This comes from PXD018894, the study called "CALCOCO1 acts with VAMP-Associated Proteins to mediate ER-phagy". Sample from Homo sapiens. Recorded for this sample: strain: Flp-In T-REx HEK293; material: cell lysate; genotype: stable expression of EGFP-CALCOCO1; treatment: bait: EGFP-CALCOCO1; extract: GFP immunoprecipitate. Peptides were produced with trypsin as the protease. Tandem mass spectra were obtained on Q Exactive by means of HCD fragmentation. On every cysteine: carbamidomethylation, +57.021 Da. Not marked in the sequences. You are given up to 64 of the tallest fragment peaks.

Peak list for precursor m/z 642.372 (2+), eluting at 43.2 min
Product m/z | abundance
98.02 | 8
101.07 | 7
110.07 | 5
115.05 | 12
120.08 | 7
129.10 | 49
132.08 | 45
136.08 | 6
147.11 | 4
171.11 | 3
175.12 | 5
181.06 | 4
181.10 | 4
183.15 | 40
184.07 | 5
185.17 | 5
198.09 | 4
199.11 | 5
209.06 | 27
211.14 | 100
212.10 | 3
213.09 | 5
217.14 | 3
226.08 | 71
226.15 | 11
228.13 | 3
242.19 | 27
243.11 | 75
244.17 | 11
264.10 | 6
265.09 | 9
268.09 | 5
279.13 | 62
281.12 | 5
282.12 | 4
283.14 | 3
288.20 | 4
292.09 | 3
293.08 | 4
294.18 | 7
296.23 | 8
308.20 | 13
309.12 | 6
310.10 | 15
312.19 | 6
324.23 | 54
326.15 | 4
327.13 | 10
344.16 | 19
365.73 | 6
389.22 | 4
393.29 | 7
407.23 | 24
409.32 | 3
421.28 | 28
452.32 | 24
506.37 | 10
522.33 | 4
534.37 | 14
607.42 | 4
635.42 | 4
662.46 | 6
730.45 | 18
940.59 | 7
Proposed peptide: NQTPLPLIKPY
Match probability: 99%
Modifications: none | Elemental formula: C61H98N14O16 | Theoretical neutral mass: 1282.7285 Da | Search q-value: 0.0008 | Cleavage: one end was not made by the enzyme | Residues whose order the peaks leave open: N1-Q2, P4-L5, P6-I8, P10-Y11
Interpreted peaks:
mz,ion
279.13,y2+
407.23,y3+
730.45,y6+
365.73,y6++
940.59,y8+
243.11,b2+
344.16,b3+
389.22,y3-H2O+
226.08,b2-NH3+
326.15,b3-H2O+
327.13,b3-NH3+
294.18,int. TPL-H2O
308.20,int. PLP
312.19,int. TPL
324.23,int. LPL
421.28,int. PLPL
452.32,int. PLIK
534.37,int. PLPLI
662.46,int. PLPLIK
101.07,imm(Q)
136.08,imm(Y)